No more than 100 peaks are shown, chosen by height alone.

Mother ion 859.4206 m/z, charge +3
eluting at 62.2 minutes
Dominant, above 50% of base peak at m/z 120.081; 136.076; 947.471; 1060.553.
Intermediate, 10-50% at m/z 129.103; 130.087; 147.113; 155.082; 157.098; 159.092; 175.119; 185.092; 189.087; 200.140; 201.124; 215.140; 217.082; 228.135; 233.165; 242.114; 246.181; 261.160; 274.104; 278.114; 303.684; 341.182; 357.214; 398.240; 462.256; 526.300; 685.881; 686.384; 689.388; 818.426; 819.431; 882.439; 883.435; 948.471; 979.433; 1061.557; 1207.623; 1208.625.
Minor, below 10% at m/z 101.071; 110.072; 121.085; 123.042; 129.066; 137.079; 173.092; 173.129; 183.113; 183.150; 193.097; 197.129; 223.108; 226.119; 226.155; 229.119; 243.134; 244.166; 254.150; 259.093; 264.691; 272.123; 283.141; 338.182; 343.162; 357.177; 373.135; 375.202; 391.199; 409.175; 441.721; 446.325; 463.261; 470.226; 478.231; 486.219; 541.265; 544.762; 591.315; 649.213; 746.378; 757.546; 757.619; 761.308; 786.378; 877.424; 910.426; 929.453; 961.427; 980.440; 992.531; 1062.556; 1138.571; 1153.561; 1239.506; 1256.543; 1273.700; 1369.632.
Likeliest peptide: SEGYNDLSLYNLFLEENISEVK, 99%
PTMs: none; Chemical formula: C115H174N26O41; Theoretical neutral mass: 2575.2330 Da; Error: +2.7 ppm; Matched intensity: 68%; Backbone bonds with an ion: 12 of 21; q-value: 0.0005; Protein match: Pannexin-1 (PANX1, Q96RD7); Location: 322-343
Peak labels:
y1 +K: 147.113
y2 +V: 246.181
y4 +SE: 462.256
y6 +NI: 689.388
y7 +E: 818.426
y8 +E: 947.471
y9 +L: 1060.553
y10 +F: 1207.623
b2 +SE: 217.082
b3 +G: 274.104
b9: 979.433
b11 +YN: 1256.543
b12 +L: 1369.632
y1-H2O: 129.103
y1-NH3: 130.087
y3-H2O: 357.214
y8-H2O: 929.453
b6-NH3: 649.213
b7-H2O: 761.308
b9-H2O: 961.427
a2: 189.087
LS-CO internal: 173.129
LS-H2O internal: 183.113
NL-CO internal: 200.140
LS internal: 201.124
LE-CO internal: 215.140
NL internal: 228.135
DL internal: 229.119
LF-CO internal: 233.165
LE internal: 243.134
EE internal: 259.093
LF internal: 261.160
YN internal: 278.114
NDL internal: 343.162
ENI internal: 357.177
EEN internal: 373.135
NLF internal: 375.202
LYN internal: 391.199
SLYN internal: 478.231
LEEN internal: 486.219
F immonium: 120.081
Y immonium: 136.076
F immonium M+1: 121.085
Y immonium M+1: 137.079
y4 M+1: 463.261
y7 M+1: 819.431
y8 M+1: 948.471
b9 M+1: 980.440
y9 M+1: 1061.557
y9 M+2: 1062.556
y10 M+1: 1208.625

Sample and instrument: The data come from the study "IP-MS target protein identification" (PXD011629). Sample conditions: material: SDS-PAGE gel band of immunoprecipitate; treatment: immunoprecipitation with monoclonal antibody; extract: antibody pull-down, in-gel digest. Enzyme: trypsin. Precursors were fragmented using HCD.